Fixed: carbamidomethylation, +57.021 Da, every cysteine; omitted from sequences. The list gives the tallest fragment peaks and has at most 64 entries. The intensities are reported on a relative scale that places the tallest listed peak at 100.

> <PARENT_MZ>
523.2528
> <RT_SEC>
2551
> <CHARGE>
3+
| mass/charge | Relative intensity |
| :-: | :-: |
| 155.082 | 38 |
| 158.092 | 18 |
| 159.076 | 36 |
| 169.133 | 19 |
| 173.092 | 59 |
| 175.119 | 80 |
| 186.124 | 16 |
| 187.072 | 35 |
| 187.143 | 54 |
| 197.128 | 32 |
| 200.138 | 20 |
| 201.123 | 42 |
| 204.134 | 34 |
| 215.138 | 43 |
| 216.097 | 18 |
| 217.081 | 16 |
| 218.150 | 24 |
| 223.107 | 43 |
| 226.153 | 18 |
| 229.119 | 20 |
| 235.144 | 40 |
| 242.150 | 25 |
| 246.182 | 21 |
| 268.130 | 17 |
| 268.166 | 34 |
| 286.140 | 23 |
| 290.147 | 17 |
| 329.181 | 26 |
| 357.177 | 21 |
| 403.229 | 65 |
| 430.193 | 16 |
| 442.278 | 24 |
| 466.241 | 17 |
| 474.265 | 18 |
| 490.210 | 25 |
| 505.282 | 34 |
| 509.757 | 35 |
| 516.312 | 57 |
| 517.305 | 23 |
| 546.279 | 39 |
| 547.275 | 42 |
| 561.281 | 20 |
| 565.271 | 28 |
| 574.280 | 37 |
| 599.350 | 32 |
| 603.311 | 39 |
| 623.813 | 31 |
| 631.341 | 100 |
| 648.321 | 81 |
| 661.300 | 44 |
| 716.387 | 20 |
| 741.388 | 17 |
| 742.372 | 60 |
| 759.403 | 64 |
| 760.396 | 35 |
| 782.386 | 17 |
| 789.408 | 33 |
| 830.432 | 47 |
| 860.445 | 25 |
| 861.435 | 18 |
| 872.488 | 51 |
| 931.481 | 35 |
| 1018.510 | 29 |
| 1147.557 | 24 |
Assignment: ASYVESAAKDGWQR - 99%
Modified residues: none
Theoretical neutral mass: 1566.7427 Da
Protein match: Carboxymethylenebutenolidase (Dienelactone hydrolase) (Rmet_2622, Q1LK27)
Protein positions: 267-280
Protein's organism: Cupriavidus metallidurans
Residues the ladder does not order: A1-S2, G11-Q13
Peak labels:
175.119  y1
661.300  y5
546.279  y4
574.280  y10^2
159.076  b2
509.757  y9^2
931.481  y8
789.408  y6
623.813  y11^2
1018.510  y9
565.271  y10-H2O^2
860.445  y7
1147.557  y10
158.092  y1-NH3
466.241  y8^2

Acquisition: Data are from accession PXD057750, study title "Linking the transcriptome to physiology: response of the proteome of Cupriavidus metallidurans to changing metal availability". The material is from Cupriavidus metallidurans CH34. The sample: medium: Tris-buffered mineral salt medium with sodium gluconate. Proteins were digested with trypsin. Measured on Orbitrap Exploris 480 (HCD).